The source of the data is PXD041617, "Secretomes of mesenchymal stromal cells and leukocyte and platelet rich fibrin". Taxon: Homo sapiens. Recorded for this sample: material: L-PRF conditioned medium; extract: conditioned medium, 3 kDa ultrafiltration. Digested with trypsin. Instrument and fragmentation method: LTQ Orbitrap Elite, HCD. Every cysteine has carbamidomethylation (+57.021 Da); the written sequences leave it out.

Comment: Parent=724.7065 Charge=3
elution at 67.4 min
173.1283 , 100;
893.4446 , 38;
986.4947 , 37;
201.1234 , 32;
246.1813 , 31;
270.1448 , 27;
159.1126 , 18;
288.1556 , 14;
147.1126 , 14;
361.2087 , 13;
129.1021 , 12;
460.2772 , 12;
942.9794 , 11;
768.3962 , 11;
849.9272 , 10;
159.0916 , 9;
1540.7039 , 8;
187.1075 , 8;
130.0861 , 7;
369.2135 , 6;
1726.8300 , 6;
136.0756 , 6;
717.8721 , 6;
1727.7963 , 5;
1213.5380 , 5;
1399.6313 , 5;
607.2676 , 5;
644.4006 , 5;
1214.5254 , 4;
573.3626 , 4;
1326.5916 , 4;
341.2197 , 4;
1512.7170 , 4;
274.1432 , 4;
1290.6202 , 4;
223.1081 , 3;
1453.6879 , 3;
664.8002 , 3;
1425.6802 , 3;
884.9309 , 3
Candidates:
1) SLSVSYTGSRSASNMAIVDVK [almost certain]
Intensity explained: 84%
Bond coverage: 12 of 20
Species: Homo sapiens
Neutral mass: 2171.098 Da
Termini: one end was not made by the enzyme
Explained peaks: 129.1021 is y1-H2O; 130.0861 is y1-NH3; 136.0756 is Y immonium; 147.1126 is y1; 159.1126 is int(SV-CO); 173.1283 is a2; 187.1075 is int(SV); 201.1234 is b2; 246.1813 is y2; 270.1448 is b3-H2O; 288.1556 is b3; 361.2087 is y3; 369.2135 is b4-H2O; 460.2772 is y4; 573.3626 is y5; 644.4006 is y6; 717.8721 is y14++; 768.3962 is y15++; 849.9272 is y16++; 884.9309 is y17-NH3++; 893.4446 is y17++; 942.9794 is y18++; 986.4947 is y19++